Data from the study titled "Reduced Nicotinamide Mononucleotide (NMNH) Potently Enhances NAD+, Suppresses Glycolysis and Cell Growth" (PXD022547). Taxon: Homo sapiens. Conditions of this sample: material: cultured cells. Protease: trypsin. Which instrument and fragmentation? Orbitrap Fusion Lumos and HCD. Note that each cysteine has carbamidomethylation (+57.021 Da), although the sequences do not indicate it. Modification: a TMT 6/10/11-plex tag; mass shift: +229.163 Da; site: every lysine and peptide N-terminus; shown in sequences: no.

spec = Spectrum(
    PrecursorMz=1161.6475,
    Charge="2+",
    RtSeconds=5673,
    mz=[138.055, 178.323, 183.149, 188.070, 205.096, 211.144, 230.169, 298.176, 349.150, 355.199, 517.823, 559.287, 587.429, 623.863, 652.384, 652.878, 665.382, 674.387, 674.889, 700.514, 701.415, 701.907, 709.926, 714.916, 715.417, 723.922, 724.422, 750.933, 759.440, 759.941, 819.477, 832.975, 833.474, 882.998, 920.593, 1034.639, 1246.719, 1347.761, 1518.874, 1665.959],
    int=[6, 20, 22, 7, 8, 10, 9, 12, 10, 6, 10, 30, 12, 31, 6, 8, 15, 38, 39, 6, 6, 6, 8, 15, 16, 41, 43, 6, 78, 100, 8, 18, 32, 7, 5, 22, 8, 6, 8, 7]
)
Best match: KIGYNPDTVAFVPISGW
Match confidence: 99%
PTMs: only the fixed ones
Formula: C105[13C]8H170N22[15N]2O28
Calculated mass: 2321.2825 Da
Mass error: -0.9 ppm
Share of listed intensity explained: 82%
Bonds covered: 12 of 16
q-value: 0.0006
Precursor neutral mass: 2321.280 Da
Peptide ends: one end was not made by the enzyme
Stretches of unproven order: G3-Y4, P6-D7, P13-I14, S15-G16
Peak identities: b10^2+ iso1 at 759.941; b10^2+ at 759.440; b9^2+ iso1 at 724.422; b9^2+ at 723.922; b8^2+ iso1 at 674.889; b8^2+ at 674.387; b11^2+ iso1 at 833.474; y5 at 559.287; PI-CO internal at 183.149; b5 at 1034.639; b11^2+ at 832.975; b9-H2O^2+ iso1 at 715.417; b9-H2O^2+ at 714.916; b8-H2O^2+ at 665.382; PIS internal at 298.176; b1 at 587.429; PI internal at 211.144; y3 at 349.150; intact tag at 230.169; y1 at 205.096; b7 at 1246.719; b10-NH3^2+ at 750.933; b2 at 700.514; b8 at 1347.761; PISG internal at 355.199; b4 at 920.593